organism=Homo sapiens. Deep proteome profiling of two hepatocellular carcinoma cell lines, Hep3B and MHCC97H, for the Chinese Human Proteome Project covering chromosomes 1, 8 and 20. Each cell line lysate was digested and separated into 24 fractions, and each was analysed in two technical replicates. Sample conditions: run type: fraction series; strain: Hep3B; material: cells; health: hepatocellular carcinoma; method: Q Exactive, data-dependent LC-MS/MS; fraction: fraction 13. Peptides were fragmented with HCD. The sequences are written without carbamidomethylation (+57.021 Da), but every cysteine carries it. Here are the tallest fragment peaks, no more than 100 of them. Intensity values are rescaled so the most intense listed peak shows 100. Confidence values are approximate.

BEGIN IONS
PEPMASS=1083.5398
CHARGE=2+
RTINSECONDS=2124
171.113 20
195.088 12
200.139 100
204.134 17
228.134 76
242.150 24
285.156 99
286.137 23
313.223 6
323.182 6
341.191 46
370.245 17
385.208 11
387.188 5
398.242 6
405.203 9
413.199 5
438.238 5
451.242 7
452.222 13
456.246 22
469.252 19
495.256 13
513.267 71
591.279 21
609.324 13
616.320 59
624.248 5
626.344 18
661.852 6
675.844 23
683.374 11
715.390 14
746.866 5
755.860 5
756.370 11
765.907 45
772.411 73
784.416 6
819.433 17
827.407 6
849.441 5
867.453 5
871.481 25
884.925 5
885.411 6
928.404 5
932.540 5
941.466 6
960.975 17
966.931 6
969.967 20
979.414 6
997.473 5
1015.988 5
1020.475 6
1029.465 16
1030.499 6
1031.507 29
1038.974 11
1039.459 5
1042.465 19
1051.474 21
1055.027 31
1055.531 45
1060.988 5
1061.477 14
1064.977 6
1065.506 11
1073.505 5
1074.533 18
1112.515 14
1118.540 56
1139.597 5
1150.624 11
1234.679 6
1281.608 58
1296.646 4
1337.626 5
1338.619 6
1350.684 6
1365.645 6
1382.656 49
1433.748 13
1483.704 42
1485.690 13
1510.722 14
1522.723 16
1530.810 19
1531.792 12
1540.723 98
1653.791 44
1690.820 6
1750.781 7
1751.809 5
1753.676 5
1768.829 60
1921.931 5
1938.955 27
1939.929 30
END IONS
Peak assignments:
204.134	y2 +GK
341.191	y3 +H
469.252	y4 +Q
616.320	y5 +F
715.390	y6 +V
772.411	y7 +G
871.481	y8 +V
1031.507	y9 +C
1118.540	y10 +S
1281.608	y11 +Y
1382.656	y12 +T
1483.704	y13 +T
1540.723	y14 +G
1653.791	y15 +L
827.407	y15 2+
1768.829	y16 +D
884.925	y16 2+
941.466	y17 2+ +I
1938.955	y18 +G
969.967	y18 2+
228.134	b2 +[+43.0058]-AI
285.156	b3 +G
398.242	b4 +I
513.267	b5 +D
626.344	b6 +L
683.374	b7 +G
784.416	b8 +T
323.182	y3-H2O
451.242	y4-H2O
452.222	y4-NH3
1365.645	y12-NH3
1522.723	y14-H2O
1751.809	y16-NH3
1921.931	y18-NH3
960.975	y18-H2O 2+
495.256	b5-H2O
867.453	b9-H2O
200.139	a2
370.245	a4
1074.533	precursor-H2O 2+
171.113	internal-IG
195.088	internal-HG
387.188	internal-DLGT
Rank 1: [+43.0058]-AIGIDLGTTYSCVGVFQHGK
Confidence: 0.99
Alternative assignments: none in contention
Molecular formula: C95H148N26O30S
Theoretical neutral mass: 2165.0575 Da
Explained intensity: 66%
Bond coverage: 17 of 19
Observed mass: 2165.065 Da
Residues whose order the peaks leave open: A1-I2, G19-K20